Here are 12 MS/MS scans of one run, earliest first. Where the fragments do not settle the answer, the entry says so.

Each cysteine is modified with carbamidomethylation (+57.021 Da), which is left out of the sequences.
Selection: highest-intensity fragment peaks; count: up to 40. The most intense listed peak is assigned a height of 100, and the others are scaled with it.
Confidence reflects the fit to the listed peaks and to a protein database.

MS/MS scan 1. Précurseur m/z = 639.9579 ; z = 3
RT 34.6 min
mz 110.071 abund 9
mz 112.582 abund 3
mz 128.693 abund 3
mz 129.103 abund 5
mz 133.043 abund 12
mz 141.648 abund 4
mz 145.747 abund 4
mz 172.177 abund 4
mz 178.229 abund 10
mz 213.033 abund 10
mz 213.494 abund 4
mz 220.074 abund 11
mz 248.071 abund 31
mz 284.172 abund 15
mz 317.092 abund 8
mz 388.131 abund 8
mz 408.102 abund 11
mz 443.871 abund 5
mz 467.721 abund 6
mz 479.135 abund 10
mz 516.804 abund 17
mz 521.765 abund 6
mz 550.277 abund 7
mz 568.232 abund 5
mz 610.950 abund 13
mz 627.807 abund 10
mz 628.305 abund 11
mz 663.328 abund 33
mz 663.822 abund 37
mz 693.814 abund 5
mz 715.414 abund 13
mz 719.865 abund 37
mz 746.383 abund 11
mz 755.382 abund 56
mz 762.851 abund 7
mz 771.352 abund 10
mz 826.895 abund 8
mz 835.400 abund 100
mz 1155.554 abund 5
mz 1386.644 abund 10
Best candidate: SCCAIASQFRADEHHK via the M+1 peak
Probability: 0.90
Modified residues: only the fixed ones | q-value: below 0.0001 | Measured neutral mass: 1916.852 Da (M+1 peak) | Order not fixed by the main ion series: S1-C2, S7-D12, E13-H14, H15-K16
Labelled peaks: 110.071 H immonium, 129.103 y1-H2O, 133.043 C(cam) immonium, 220.074 a2, 248.071 b2, 284.172 y2, 408.102 b3, 479.135 b4, 550.277 y4, 627.807 y10++, 628.305 y10++ iso1, 663.328 y11++, 719.865 y12++, 746.383 y13-H2O++, 755.382 y13++, 826.895 y14-NH3++, 835.400 y14++

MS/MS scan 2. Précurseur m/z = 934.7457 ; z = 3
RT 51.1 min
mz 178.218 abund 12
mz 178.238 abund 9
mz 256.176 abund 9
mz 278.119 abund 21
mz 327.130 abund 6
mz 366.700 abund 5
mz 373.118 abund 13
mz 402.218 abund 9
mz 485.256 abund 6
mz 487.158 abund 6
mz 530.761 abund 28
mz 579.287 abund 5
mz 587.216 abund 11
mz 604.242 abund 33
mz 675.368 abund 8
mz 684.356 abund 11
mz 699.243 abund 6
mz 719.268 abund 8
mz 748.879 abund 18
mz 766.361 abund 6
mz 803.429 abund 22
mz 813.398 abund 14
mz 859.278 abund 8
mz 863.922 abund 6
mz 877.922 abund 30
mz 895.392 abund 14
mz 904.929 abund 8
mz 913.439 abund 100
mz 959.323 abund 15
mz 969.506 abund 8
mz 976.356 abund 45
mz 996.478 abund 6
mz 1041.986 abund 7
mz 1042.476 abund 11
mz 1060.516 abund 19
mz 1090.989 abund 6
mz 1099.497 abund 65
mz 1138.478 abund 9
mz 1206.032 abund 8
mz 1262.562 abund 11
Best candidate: VRPANHGAPCPPLEEEAPCDPDNCV via the M+1 peak
Probability: 0.99
Modified residues: only the fixed ones | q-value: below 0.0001 | Measured neutral mass: 2801.215 Da (M+1 peak) | Order not fixed by the main ion series: V1-R2, P3-H6, P9-C10, P12-L13, P18-C19, P21-N23, C24-V25
Labelled peaks: 256.176 b2, 278.119 y2, 327.130 PDN internal, 366.700 b7++, 373.118 PCD internal, 402.218 b8++, 530.761 b10++, 579.287 b11++, 587.216 y5-NH3, 604.242 y5, 675.368 b6, 684.356 b13++, 699.243 PCDPDN internal, 719.268 y6, 748.879 b14++, 803.429 b8, 813.398 b15++, 877.922 b16++, 904.929 b17-NH3++, 913.439 b17++, 959.323 y8-NH3, 976.356 y8, 1041.986 b19++, 1060.516 b10, 1090.989 b20-NH3++, 1099.497 b20++, 1262.562 b23++

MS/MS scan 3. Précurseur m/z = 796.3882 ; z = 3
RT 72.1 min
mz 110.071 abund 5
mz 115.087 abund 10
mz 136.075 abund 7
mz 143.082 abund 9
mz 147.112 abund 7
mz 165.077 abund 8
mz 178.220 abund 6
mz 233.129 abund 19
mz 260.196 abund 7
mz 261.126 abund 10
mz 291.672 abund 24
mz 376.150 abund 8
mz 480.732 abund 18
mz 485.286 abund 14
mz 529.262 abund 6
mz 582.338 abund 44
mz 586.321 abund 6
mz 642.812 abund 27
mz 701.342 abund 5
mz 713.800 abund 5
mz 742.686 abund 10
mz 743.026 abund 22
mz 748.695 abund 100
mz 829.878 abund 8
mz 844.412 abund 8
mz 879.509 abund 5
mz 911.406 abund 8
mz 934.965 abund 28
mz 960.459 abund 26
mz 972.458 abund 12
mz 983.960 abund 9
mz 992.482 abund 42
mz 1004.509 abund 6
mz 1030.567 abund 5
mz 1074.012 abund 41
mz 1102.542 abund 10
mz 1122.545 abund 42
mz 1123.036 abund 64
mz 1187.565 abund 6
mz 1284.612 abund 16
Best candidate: AAPYDWRLEPSQQEEYYLK via the M+1 peak
Probability: 0.99
Modified residues: none | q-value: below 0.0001 | Measured neutral mass: 2386.143 Da (M+1 peak) | Order not fixed by the main ion series: W6-E9, S11-Q12
Labelled peaks: 115.087 a2, 136.075 Y immonium, 143.082 b2, 147.112 y1, 233.129 PY-CO internal, 260.196 y2, 261.126 PY internal, 376.150 PYD internal, 586.321 y4, 642.812 y10++, 748.695 y17+++, 844.412 y6, 934.965 y14++, 972.458 y7, 983.960 y15-NH3++, 992.482 y15++, 1074.012 y16++, 1102.542 b9, 1122.545 y17++, 1187.565 y9, 1284.612 y10

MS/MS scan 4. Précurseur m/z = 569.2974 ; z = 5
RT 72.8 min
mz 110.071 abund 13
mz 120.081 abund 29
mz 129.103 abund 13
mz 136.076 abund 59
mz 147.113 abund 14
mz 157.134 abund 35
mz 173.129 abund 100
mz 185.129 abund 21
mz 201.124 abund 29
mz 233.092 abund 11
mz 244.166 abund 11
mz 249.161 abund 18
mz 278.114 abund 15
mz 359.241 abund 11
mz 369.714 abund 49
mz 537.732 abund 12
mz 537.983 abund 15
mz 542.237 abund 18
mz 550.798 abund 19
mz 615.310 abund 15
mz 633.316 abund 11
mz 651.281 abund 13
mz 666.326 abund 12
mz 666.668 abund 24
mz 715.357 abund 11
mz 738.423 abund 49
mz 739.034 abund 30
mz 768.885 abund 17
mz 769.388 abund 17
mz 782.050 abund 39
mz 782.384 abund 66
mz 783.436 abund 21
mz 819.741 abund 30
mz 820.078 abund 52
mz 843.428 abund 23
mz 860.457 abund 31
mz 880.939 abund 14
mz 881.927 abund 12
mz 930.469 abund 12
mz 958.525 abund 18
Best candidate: SLLALEAFHVSHPCRQPDTPPELRA via the M+1 peak
Probability: 0.99
Modified residues: only the fixed ones | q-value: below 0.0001 | Measured neutral mass: 2841.451 Da (M+1 peak) | Order not fixed by the main ion series: S1-L2, S11-H12, P13-D18, T19-E22, L23-A25
Labelled peaks: 110.071 H immonium, 120.081 F immonium, 173.129 a2, 201.124 b2, 359.241 y3, 666.326 y17+++, 715.357 y18+++, 739.034 y19+++, 768.885 y13++, 769.388 y13++ iso1, 782.050 y20+++, 782.384 y20+++ iso1, 783.436 y7, 819.741 y21+++, 820.078 y21+++ iso1, 843.428 y22+++, 880.939 y15++, 930.469 y16++

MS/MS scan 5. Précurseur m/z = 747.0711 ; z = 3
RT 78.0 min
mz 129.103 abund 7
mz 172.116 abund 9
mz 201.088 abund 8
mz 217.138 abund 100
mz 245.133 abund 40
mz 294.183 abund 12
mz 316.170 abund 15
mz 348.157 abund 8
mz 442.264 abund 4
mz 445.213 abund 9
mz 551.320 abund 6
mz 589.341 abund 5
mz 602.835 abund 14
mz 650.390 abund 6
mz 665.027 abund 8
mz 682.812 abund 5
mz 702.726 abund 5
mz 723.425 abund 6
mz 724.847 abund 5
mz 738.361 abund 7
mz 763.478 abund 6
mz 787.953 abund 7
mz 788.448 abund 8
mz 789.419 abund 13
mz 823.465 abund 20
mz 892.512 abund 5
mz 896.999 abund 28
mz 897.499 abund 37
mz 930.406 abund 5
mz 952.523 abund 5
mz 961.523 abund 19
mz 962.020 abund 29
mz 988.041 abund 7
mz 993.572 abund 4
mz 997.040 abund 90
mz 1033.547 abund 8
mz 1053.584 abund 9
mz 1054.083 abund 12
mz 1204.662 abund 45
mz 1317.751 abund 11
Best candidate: MIAEFAEKLPNTELVKEFK via the M+2 peak
Probability: 0.99
Modified residues: none | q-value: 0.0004 | Measured neutral mass: 2238.191 Da (M+2 peak) | Order not fixed by the main ion series: P10-N11, K16-E17, F18-K19
Labelled peaks: 129.103 y1-H2O, 201.088 AE internal, 217.138 a2, 245.133 b2, 294.183 y2, 316.170 b3, 348.157 AEF internal, 445.213 b4, 551.320 y4, 602.835 y10++, 650.390 y5, 665.027 y17+++, 702.726 y18+++, 723.425 y12++, 763.478 y6, 787.953 y13++, 788.448 y13++ iso1, 823.465 y14++, 892.512 y7, 896.999 y15++, 897.499 y15++ iso1, 952.523 y16-H2O++, 961.523 y16++, 962.020 y16++ iso1, 988.041 y17-H2O++, 993.572 y8, 997.040 y17++, 1033.547 b9, 1053.584 y18++, 1054.083 y18++ iso1, 1204.662 y10, 1317.751 y11

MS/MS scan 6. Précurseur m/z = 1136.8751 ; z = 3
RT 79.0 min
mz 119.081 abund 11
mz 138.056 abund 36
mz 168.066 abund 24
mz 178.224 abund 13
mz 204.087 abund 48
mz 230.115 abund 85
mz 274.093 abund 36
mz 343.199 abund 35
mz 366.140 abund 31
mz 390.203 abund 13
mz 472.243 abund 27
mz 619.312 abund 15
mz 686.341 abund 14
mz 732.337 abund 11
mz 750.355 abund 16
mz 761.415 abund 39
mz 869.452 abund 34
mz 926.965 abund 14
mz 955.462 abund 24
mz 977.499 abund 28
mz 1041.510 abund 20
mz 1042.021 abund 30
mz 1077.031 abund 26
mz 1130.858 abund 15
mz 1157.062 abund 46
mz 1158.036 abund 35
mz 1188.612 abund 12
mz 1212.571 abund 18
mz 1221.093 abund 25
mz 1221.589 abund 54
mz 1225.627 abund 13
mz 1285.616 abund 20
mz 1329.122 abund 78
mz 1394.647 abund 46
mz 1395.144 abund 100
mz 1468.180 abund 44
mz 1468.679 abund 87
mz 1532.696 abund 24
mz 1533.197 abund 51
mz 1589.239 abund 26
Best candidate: TQLEFMSEQCAQTDSEPLRLSPGGSTAFYR via the M+2 peak
Probability: 0.90
Modified residues: only the fixed ones | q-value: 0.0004 | Measured neutral mass: 3407.603 Da (M+2 peak) | Order not fixed by the main ion series: T1-Q2, S15-E16, P17-S21, P22-R30
Labelled peaks: 230.115 b2, 343.199 b3, 390.203 LEF internal, 472.243 b4, 619.312 b5, 732.337 b6-H2O, 750.355 b6, 761.415 y14++, 869.452 y16++, 926.965 y17++, 955.462 y9, 977.499 y18++, 1041.510 y19++, 1042.021 y19++ iso1, 1077.031 y20++, 1157.062 y21++, 1212.571 y22-NH3++, 1221.093 y22++, 1221.589 y22++ iso1, 1285.616 y23++, 1329.122 y24++, 1394.647 y25++, 1395.144 y25++ iso1, 1468.180 y26++, 1468.679 y26++ iso1, 1532.696 y27++, 1533.197 y27++ iso1, 1589.239 y28++

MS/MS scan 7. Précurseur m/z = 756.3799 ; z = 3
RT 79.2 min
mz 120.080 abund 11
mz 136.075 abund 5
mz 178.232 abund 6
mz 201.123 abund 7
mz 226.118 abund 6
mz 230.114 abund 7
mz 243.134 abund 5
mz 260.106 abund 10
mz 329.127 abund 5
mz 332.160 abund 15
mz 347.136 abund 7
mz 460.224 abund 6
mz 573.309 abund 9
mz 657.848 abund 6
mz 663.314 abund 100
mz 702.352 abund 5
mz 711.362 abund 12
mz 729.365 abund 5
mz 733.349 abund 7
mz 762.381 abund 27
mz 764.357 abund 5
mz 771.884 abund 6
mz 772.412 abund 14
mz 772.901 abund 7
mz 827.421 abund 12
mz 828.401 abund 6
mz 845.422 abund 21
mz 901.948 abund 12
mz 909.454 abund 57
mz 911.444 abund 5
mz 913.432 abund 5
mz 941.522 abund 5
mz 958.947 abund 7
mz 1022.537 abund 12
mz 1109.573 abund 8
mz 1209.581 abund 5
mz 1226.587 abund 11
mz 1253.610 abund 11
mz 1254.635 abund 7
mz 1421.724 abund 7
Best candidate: MQSLLGSQPAGSSLFVPACTSK via the M+1 peak
Probability: 0.99
Modified residues: only the fixed ones | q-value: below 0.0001 | Measured neutral mass: 2266.118 Da (M+1 peak) | Order not fixed by the main ion series: M1-Q2, G6-Q8, P9-A10, G11-S12, P17-K22
Labelled peaks: 120.080 F immonium, 201.123 SL internal, 226.118 QP internal, 260.106 b2, 329.127 b3-H2O, 332.160 y6++, 347.136 b3, 460.224 b4, 573.309 b5, 663.314 y6, 702.352 y14-H2O++, 711.362 y14++, 762.381 y7, 827.421 b8-H2O, 828.401 b8-NH3, 845.422 b8, 909.454 y8, 1022.537 y9, 1109.573 y10, 1226.587 b13-H2O, 1253.610 y12, 1421.724 y14

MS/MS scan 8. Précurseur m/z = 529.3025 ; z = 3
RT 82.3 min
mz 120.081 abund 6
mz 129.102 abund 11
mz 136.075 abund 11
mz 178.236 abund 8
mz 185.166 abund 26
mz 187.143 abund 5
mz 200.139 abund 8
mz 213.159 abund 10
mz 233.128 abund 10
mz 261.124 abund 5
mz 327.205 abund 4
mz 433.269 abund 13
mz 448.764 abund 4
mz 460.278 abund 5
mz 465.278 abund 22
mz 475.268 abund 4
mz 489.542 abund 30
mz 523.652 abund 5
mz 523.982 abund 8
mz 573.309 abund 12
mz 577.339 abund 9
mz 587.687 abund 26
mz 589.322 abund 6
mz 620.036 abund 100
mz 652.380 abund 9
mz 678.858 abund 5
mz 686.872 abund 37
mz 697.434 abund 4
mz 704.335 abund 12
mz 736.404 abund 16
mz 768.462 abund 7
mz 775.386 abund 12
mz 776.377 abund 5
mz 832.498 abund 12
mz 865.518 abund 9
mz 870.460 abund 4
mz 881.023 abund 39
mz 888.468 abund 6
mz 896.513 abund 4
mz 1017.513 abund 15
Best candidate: LVNLKELADEALEK via the M+1 peak
Probability: 0.99
Modified residues: none | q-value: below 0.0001 | Measured neutral mass: 1584.886 Da (M+1 peak) | Order not fixed by the main ion series: A8-D9, A11-K14
Labelled peaks: 129.102 y1-H2O, 185.166 a2, 213.159 b2, 327.205 b3, 460.278 y4, 573.309 y10++, 589.322 y5, 686.872 y12++, 697.434 b6, 736.404 y13++, 775.386 y7, 870.460 y8-H2O, 888.468 y8, 1017.513 y9

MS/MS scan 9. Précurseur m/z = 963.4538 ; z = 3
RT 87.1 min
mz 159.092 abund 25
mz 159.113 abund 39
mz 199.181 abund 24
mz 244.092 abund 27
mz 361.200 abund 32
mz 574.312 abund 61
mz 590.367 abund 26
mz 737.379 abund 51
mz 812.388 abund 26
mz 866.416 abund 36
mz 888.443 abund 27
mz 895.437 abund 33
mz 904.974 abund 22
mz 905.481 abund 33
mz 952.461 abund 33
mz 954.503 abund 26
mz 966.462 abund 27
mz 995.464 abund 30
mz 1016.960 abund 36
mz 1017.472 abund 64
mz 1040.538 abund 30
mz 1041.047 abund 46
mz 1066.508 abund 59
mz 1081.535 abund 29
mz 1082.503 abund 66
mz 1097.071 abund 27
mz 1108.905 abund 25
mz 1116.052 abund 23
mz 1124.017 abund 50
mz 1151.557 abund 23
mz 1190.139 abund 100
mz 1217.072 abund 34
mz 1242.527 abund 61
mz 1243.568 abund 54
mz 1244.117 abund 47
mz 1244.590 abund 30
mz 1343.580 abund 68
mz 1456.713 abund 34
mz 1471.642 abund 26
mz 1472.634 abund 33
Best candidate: GGEVTCLTLNSLGLQTCSEEYGGVWR via the M+2 peak
Probability: 0.60
Also possible: GGEVTCLTLN[Deamidated]SLGLQTCSEEYGGVWR via the M+1 peak, probability 0.25; another sequence or form, probability 0.15
Measured neutral mass: 2887.340 Da (M+2 peak)
Labelled peaks (best match): 159.092 W immonium, 244.092 b3, 361.200 y2, 574.312 y5, 737.379 y6, 866.416 y7, 995.464 y8, 1082.503 y9, 1242.527 y10, 1343.580 y11, 1471.642 y12, 1472.634 y12 iso1

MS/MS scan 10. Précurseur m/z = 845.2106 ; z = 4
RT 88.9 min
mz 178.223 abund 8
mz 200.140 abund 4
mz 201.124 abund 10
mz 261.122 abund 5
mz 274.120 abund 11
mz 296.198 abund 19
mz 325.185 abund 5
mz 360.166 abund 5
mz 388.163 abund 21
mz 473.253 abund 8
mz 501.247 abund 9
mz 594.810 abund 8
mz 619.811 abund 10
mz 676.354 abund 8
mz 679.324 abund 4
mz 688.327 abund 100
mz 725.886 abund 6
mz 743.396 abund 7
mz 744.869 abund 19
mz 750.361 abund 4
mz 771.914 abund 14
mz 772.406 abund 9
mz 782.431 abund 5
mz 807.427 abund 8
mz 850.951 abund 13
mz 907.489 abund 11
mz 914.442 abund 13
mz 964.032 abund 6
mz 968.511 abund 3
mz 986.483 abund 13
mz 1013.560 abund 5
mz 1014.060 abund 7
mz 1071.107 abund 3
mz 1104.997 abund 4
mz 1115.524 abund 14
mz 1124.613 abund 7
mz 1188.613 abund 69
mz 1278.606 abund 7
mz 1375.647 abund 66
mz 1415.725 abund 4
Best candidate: AGGSRAEEGVPQVLVLISAGPSSDEIRDGVVALK via the M+1 peak
Probability: 0.90
Modified residues: none | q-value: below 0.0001 | Measured neutral mass: 3376.813 Da (M+1 peak) | Order not fixed by the main ion series: A1-V10, P11-V13, P21-K34
Labelled peaks: 619.811 b13++, 676.354 b14++, 725.886 b15++, 743.396 y14++, 771.914 y15++, 782.431 b16++, 807.427 y16++, 850.951 y17++, 907.489 y18++, 914.442 b10, 964.032 y19++, 1013.560 y20++, 1014.060 y20++ iso1, 1415.725 b29-H2O++

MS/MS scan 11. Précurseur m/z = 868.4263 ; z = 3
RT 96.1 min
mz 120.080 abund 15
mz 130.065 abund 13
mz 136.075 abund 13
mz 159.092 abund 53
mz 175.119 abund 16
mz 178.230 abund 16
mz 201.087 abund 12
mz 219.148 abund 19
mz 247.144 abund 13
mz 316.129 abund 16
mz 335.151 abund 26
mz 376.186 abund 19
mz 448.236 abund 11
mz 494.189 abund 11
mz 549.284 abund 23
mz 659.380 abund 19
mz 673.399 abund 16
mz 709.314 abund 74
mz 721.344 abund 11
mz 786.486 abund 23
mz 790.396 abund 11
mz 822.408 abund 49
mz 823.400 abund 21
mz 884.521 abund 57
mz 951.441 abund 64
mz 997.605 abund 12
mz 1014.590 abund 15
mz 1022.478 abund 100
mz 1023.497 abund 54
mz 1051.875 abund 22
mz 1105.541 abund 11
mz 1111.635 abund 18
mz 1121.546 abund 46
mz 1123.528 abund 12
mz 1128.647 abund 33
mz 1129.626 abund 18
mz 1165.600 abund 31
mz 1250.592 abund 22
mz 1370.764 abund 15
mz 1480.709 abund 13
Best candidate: FVELGLSNYAAWEVAEICTLCR via the M+2 peak
Probability: 0.99
Modified residues: only the fixed ones | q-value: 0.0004 | Measured neutral mass: 2602.257 Da (M+2 peak) | Order not fixed by the main ion series: F1-V2, L4-L6, S7-A11
Labelled peaks: 120.080 F immonium, 136.075 Y immonium, 159.092 W immonium, 175.119 y1, 201.087 AE internal, 219.148 a2, 247.144 b2, 316.129 WE internal, 335.151 y2, 376.186 b3, 448.236 y3, 549.284 y4, 659.380 b6, 709.314 y5, 822.408 y6, 951.441 y7, 1022.478 y8, 1121.546 y9, 1165.600 b11, 1250.592 y10, 1480.709 b13

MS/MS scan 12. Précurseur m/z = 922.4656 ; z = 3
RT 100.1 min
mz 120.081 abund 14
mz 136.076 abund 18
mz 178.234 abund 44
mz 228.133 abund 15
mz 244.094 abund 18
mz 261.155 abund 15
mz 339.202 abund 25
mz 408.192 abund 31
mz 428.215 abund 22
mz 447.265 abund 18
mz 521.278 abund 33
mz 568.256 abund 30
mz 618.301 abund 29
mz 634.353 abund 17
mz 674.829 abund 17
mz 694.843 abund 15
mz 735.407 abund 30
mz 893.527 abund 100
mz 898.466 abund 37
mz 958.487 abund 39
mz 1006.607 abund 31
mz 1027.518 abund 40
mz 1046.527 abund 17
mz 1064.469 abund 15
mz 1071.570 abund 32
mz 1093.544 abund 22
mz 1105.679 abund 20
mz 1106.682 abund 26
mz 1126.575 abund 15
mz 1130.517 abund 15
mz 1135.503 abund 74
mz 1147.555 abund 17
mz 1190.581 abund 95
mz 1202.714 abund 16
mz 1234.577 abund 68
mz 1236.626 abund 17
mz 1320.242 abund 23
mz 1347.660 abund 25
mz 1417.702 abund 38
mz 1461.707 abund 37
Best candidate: DFGTHYITEAVLGGIYEYTLIM[Oxidation]NK via the M+1 peak
Probability: 0.90
Modified residues: oxidation on M22 | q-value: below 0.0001 | Measured neutral mass: 2764.375 Da (M+1 peak) | Order not fixed by the main ion series: D1-E9, N23-K24
Labelled peaks: 120.081 F immonium, 136.076 Y immonium, 228.133 LGG internal, 261.155 y2, 408.192 y3, 521.278 y4, 568.256 b10++, 634.353 y5, 735.407 y6, 898.466 y7, 1027.518 y8, 1064.469 b9, 1126.575 y9-CH4SO, 1135.503 b10, 1190.581 y9, 1234.577 b11, 1347.660 b12, 1417.702 y12, 1461.707 b14

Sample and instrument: Proteins were digested with trypsin. Recorded with HCD fragmentation (instrument: Orbitrap Fusion Lumos).